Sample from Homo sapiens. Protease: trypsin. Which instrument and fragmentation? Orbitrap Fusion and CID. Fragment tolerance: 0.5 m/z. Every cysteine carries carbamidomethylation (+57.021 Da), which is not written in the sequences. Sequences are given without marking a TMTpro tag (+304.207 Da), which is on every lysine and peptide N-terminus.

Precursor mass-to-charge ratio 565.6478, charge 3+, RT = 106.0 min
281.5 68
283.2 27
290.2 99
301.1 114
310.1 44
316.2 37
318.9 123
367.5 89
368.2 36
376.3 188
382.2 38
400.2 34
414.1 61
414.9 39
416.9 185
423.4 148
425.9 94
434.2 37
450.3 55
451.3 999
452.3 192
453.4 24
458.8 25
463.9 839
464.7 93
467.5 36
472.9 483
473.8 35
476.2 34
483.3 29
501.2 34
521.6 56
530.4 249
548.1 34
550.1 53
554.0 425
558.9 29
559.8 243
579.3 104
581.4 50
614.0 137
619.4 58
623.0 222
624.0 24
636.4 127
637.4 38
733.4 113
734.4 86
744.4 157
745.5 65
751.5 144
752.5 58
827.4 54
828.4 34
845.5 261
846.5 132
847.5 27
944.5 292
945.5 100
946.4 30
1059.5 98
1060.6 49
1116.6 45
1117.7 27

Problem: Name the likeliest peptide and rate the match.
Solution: EFYTVDGQK
Estimated probability: 0.99

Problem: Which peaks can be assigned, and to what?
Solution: 290.2 (y2++), 318.9 (y3++), 376.3 (y4++), 416.9 (y5-H2O++), 423.4 (b4++), 425.9 (y5++), 434.2 (b1), 451.3 (y1), 452.3 (y1 isotope), 463.9 (b5-H2O++), 472.9 (b5++), 530.4 (b6++), 558.9 (b7++), 559.8 (parent-H2O+++), 579.3 (y2), 581.4 (b2), 614.0 (b8-H2O++), 619.4 (y3-NH3), 623.0 (b8++), 636.4 (y3), 637.4 (y3 isotope), 733.4 (y4-H2O), 744.4 (b3), 745.5 (b3 isotope), 751.5 (y4), 752.5 (y4 isotope), 827.4 (b4-H2O), 828.4 (b4-H2O isotope), 845.5 (b4), 846.5 (b4 isotope), 944.5 (b5), 945.5 (b5 isotope), 1059.5 (b6), 1060.6 (b6 isotope), 1116.6 (b7), 1117.7 (b7 isotope)